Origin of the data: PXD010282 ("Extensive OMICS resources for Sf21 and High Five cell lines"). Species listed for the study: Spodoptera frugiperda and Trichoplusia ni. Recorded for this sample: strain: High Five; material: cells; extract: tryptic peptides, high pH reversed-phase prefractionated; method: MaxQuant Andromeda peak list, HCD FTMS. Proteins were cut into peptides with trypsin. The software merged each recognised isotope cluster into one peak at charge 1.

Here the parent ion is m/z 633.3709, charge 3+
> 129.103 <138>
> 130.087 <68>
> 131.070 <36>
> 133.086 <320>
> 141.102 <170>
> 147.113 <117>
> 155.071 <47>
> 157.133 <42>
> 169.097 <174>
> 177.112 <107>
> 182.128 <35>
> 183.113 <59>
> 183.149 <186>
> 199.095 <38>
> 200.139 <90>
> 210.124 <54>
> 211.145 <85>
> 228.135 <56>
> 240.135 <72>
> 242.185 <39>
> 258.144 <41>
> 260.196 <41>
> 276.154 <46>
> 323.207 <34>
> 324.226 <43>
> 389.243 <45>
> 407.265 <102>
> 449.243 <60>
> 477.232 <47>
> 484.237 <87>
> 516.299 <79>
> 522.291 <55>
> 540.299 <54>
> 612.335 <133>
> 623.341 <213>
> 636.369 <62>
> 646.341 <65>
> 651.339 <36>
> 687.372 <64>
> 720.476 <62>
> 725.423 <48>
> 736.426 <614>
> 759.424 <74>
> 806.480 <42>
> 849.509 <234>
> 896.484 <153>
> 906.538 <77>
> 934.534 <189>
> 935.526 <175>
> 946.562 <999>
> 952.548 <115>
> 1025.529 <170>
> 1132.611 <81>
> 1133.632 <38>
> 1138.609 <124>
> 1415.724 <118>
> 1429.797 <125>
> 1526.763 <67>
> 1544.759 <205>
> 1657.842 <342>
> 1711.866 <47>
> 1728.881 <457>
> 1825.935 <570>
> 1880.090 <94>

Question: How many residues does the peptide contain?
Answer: 17 amino acid residues.

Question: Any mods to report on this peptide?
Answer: The answer is no.

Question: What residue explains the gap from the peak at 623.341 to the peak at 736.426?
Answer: Observed difference: 113.085. Matching residue: leucine or isoleucine (L/I). Residue mass: 113.084.

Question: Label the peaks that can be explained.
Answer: y(1) = 147.113, y(2) = 260.196, y(3) = 407.265, y(4) = 522.291, y(5) = 623.341, y(6) = 736.426, y(7) = 849.509, y(8) = 946.562, y(13) = 1429.797, b(2) = 228.135, b(9) = 952.548, y(1)-H2O = 129.103, y(1)-NH3 = 130.087, y(2)-H2O = 242.185, b(2)-H2O = 210.124, b(3)-H2O = 323.207, b(6)-NH3 = 636.369, b(8)-NH3 = 806.480, b(9)-H2O = 934.534, b(9)-NH3 = 935.526, b(10)-H2O++ = 516.299, a(2) = 200.139, int PI-CO = 183.149, int PI = 211.145, int SIG-H2O = 240.135, int SIG = 258.144, int LTDF = 477.232, int PILTDF = 687.372

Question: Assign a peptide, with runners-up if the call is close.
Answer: QVIKPSIGEPILTDFIK
Confidence: near certain

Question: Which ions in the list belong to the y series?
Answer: y1, y2, y3, y4, y5, y6, y7, y8 and y13.

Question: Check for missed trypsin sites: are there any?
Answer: No, none.